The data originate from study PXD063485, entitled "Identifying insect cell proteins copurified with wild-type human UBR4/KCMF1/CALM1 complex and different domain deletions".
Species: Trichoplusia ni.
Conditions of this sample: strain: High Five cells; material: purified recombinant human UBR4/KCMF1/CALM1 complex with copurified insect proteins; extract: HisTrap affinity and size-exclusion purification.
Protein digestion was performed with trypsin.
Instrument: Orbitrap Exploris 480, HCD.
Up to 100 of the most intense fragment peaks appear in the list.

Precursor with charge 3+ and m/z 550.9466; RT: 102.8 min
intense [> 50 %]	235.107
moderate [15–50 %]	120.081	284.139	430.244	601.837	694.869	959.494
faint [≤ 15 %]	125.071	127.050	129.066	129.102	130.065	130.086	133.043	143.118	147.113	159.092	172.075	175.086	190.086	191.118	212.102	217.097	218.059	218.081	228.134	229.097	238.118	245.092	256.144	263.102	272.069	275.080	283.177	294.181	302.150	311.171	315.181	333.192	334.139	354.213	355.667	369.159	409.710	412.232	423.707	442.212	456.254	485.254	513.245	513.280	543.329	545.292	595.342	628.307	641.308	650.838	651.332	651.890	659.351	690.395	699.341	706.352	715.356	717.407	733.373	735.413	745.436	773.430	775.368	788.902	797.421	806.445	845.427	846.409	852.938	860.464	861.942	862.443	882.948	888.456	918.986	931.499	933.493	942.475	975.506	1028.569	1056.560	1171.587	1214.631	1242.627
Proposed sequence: DFADIRQDFLPWK
Conf.: 0.99
Calculated monoisotopic mass: 1649.8202 Da
Matched intensity: 60%
Backbone bonds with an ion: 10 of 12
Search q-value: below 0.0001
Precursor neutral mass: 1649.818 Da
Fragment annotation: 147.113 y1 | 333.192 y2 | 430.244 y3 | 543.329 y4 | 690.395 y5 | 545.292 y8++ | 601.837 y9++ | 659.351 y10++ | 694.869 y11++ | 263.102 b2 | 334.139 b3 | 846.409 b7 | 423.707 b7++ | 129.102 y1-H2O | 130.086 y1-NH3 | 315.181 y2-H2O | 412.232 y3-H2O | 650.838 y10-NH3++ | 245.092 b2-H2O | 235.107 a2 | 256.144 int(PW-CO) | 284.139 int(PW) | 456.254 int(ADIR) | 513.280 int(DIRQ) | 120.081 Imm-F | 159.092 Imm-W